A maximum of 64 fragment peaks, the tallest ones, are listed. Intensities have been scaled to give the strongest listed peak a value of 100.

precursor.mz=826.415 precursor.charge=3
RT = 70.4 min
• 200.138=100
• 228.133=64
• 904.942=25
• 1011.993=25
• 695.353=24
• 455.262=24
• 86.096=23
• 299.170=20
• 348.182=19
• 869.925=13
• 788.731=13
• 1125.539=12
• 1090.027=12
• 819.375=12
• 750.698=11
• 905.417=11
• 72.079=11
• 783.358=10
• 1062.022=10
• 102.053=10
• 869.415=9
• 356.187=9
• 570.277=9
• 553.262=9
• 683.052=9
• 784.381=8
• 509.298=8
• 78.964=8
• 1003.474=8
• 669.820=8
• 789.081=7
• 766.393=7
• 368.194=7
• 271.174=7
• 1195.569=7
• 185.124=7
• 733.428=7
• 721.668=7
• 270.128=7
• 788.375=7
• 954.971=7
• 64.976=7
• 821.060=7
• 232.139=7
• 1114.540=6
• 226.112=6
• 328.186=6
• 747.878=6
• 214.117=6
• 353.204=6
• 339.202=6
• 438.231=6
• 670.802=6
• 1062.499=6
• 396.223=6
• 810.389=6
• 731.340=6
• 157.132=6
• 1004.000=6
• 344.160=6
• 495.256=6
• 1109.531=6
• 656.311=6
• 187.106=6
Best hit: NLAGVDVATAANVSAEDLAPGTHAGR
How sure: fairly confident, 90%
Chemical formula: C103H169N33O38; Monoisotopic mass: 2476.2306 Da; Share of listed intensity explained: 65%; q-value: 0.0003; Observed mass: 2476.223 Da; Stretches of unproven order: N1-L2, T9-A11, N12-L18, P20-A24, G25-R26
Assignments:
- a(2), 200.138
- b(2), 228.133
- y(19)^2+, 904.942
- y(21)^2+, 1011.993
- y(7), 695.353
- b(5), 455.262
- Imm-L/I, 86.096
- b(3), 299.170
- y(7)^2+, 348.182
- y(18)^2+ M+1, 869.925
- y(24)^2+, 1125.539
- y(23)^2+, 1090.027
- Imm-V, 72.079
- Imm-E, 102.053
- y(18)^2+, 869.415
- b(4), 356.187
- b(6), 570.277
- b(6)-17, 553.262
- y(21)-17^2+, 1003.474
- y(8), 766.393
- a(3), 271.174
- y(2), 232.139
- b(24)-18^2+, 1114.540
- y(15)^2+, 747.878
- internal NV, 214.117
- internal LAPG, 339.202
- b(5)-17, 438.231
- y(17)-17^2+, 810.389
- internal VS, 187.106

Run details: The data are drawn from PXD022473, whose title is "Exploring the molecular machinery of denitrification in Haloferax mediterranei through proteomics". Sample origin: Haloferax mediterranei ATCC 33500. The sample: strain: R-4 (ATCC 33500); material: membrane fraction (detergent micelles); genotype: wild type; treatment: anaerobic with 50 mM nitrate (denitrifying); time: 6 days anaerobic incubation; medium: 20% salt water with 0.5% yeast extract; extract: Triton X-100 solubilised membrane proteins; method: reversed-phase peptide LC, positive ESI QTOF, Auto MS/MS. Protease used: trypsin. Fragmentation method: CID.